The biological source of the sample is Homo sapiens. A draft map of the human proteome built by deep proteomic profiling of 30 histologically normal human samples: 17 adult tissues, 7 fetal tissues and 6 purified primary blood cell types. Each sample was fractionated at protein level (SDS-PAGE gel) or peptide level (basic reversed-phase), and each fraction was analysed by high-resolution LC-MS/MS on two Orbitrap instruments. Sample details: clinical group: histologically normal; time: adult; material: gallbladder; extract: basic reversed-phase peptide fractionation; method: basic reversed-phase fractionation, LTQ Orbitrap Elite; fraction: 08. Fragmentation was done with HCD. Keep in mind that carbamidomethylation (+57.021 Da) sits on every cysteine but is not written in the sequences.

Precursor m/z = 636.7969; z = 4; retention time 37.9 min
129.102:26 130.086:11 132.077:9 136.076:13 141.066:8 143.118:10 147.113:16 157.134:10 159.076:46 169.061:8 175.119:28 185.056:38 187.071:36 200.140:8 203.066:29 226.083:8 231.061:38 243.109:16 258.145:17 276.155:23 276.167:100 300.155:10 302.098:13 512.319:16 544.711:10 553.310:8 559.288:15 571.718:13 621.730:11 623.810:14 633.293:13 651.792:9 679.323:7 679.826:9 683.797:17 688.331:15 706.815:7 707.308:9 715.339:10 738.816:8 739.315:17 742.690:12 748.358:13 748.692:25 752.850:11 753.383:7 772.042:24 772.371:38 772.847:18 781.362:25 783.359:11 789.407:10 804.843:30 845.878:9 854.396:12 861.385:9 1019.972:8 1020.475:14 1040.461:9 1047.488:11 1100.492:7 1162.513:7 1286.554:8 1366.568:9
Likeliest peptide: DDAVRPEAEGEEEGRATVNQDTR
Reliability: very high, 99%
Other possibilities: none close
Modified residues: none
Formula: C100H162N34O44
Precursor mass error: +4.0 ppm
Explained intensity: 55%
Cleavages seen: 13 of 22
Species: Homo sapiens
Precursor neutral mass: 2543.158 Da
Order not shown by the fragments: R5-E7, G14-V18, N19-D21
Matched peaks:
y2 276.17
int DA-CO 159.08
y21+++ isotope 772.37
b2 231.06
int DA 187.07
a2 203.07
y1 175.12
y20+++ isotope 748.69
y14++ 781.36
y21+++ 772.04
y14-NH3++ 772.85
int NQ 243.11
y12++ 688.33
y10++ 559.29
y11++ 623.81
y20+++ 748.36
b3 302.10
y5 633.29
b8 854.40
b7 783.36
y13++ 752.85
y19+++ 715.34
y12-H2O++ isotope 679.83
b10 1040.46
y15++ 845.88
y12-H2O++ 679.32